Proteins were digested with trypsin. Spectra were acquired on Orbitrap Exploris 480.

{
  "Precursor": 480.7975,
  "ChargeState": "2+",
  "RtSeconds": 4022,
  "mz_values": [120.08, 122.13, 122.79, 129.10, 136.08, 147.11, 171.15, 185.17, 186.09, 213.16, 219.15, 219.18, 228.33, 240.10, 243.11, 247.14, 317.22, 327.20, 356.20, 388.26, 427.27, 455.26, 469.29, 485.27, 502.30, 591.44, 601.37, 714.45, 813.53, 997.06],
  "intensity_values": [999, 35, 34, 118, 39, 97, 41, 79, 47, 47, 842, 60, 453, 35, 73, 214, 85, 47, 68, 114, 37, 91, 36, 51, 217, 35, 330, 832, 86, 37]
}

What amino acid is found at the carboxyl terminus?
Lysine [K].

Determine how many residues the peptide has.
It has 9 residues.

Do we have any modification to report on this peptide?
No modification to report.

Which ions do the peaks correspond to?
120.08 imm. F, 219.15 a2, 714.45 y7, 601.37 y6, 502.30 y5, 247.14 b2, 129.10 y1-18, 388.26 y4, 147.11 y1, 813.53 y8, 317.22 y3, 185.17 VI-28 internal, 243.11 NAG internal, 485.27 y5-17, 327.20 IVN internal, 186.09 NA internal, 213.16 VI internal

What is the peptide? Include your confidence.
FVIVNAGLK
Certainty: 99%